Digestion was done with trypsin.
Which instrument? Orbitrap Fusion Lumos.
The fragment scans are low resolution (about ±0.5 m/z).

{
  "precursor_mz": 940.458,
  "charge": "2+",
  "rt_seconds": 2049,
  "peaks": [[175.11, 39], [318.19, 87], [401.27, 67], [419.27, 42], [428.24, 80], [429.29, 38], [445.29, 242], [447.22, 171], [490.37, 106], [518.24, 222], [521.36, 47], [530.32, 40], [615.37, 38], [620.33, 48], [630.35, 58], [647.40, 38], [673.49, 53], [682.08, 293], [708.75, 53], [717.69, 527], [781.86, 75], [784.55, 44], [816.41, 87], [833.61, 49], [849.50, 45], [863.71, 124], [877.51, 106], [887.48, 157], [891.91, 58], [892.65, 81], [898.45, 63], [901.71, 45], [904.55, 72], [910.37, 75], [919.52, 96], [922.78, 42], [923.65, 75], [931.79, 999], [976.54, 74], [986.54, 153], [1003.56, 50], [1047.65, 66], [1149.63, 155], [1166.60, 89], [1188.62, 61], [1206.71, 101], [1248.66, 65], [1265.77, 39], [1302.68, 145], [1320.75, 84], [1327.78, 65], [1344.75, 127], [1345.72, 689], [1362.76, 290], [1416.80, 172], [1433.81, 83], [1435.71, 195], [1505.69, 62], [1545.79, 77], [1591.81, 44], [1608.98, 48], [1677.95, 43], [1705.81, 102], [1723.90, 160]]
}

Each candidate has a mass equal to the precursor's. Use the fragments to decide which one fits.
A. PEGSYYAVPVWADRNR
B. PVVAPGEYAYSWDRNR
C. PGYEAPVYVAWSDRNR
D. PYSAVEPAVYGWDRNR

Choice C, PGYEAPVYVAWSDRNR.

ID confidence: very high
Peak annotations: 175.11 is y1, 318.19 is b3, 419.27 is a4, 428.24 is y3-17, 445.29 is y3, 447.22 is b4, 490.37 is a5, 518.24 is b5, 615.37 is b6, 630.35 is y5-17, 647.40 is y5, 682.08 is y11^2, 717.69 is y12^2, 781.86 is y13^2, 816.41 is y6-17, 833.61 is y6, 849.50 is a8, 863.71 is y14^2, 877.51 is b8, 887.48 is y7-17, 891.91 is y15^2, 904.55 is y7, 931.79 is p-18^2, 976.54 is b9, 986.54 is y8-17, 1003.56 is y8, 1047.65 is b10, 1149.63 is y9-17, 1166.60 is y9, 1248.66 is y10-17, 1265.77 is y10, 1302.68 is b12-18, 1320.75 is b12, 1344.75 is y11-18, 1345.72 is y11-17, 1362.76 is y11, 1416.80 is y12-17, 1433.81 is y12, 1435.71 is b13, 1545.79 is y13-17, 1591.81 is b14, 1705.81 is b15